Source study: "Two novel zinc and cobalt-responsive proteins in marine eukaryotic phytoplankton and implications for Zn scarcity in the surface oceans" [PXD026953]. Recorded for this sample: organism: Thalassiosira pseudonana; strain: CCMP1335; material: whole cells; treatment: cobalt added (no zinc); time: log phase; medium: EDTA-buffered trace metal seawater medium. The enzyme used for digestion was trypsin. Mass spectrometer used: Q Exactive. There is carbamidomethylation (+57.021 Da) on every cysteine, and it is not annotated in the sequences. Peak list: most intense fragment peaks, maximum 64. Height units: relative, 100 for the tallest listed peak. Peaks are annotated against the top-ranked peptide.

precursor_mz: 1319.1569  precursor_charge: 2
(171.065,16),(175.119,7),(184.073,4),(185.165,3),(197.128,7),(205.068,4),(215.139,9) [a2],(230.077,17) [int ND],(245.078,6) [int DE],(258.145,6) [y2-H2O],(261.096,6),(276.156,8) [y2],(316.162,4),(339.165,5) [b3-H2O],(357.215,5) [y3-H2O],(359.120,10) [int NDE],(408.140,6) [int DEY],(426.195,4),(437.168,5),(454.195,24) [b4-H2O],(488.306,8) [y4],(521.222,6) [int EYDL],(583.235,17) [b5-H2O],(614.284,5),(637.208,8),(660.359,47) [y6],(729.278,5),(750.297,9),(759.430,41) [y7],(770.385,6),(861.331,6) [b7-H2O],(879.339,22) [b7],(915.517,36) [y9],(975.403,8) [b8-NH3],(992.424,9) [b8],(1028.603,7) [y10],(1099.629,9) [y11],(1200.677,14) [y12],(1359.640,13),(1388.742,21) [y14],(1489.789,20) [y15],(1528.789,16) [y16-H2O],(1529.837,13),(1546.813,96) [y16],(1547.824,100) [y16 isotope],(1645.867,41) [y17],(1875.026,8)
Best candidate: EINDEYDLVGTGMTALGVVGDLVEK [very strong]
Chemical formula: C114H185N27O42S
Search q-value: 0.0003
From protein: Uncharacterized protein (THAPSDRAFT_10417, B8LCK9)
Order not shown by the fragments: E1-D7, G12-M13, G17-V18, G20-D21, L22-V23, E24-K25